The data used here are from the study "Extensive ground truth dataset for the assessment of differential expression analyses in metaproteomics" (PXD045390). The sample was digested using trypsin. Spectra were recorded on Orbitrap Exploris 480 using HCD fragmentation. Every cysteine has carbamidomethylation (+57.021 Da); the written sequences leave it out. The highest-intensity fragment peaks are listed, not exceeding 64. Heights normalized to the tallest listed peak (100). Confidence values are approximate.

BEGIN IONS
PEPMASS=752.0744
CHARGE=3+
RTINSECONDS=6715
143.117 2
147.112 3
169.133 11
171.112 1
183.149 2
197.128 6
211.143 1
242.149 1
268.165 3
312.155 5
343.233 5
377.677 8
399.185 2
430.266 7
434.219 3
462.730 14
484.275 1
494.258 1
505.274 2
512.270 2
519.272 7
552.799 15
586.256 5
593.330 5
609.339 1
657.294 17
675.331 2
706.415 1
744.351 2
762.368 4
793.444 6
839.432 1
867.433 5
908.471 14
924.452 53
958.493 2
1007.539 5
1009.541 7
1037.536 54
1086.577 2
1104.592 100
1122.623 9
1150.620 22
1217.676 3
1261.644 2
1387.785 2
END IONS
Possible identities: {"NRAEDAPIGLIPVDSLYSPVK": "99%"}
Formula: C101H164N26O32
Theoretical neutral mass: 2253.2005 Da
Mass error: +0.4 ppm
Matched intensity: 96%
Bonds covered: 15 of 20
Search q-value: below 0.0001
Precursor neutral mass: 2253.201 Da
Order taken from the database: N1-D5, P19-V20
Assignments:
int IG-CO	143.117
y(1)	147.112
int PV-CO	169.133
int IG	171.112
int PI-CO	183.149
int PV	197.128
int PI	211.143
int PIG	268.165
int PVD	312.155
y(3)	343.233
b(7)++	377.677
int PVDS	399.185
y(4)	430.266
b(8)++	434.219
b(9)++	462.730
int PVDSL	512.270
b(10)++	519.272
y(10)++	552.799
b(5)	586.256
y(5)	593.330
y(11)++	609.339
b(6)	657.294
int PVDSLY	675.331
y(6)	706.415
y(7)	793.444
a(8)	839.432
b(8)	867.433
y(8)	908.471
b(9)	924.452
y(9)	1007.539
a(10)	1009.541
b(10)	1037.536
y(10)-H2O	1086.577
y(10)	1104.592
a(11)	1122.623
b(11)	1150.620
y(11)	1217.676
y(13)	1387.785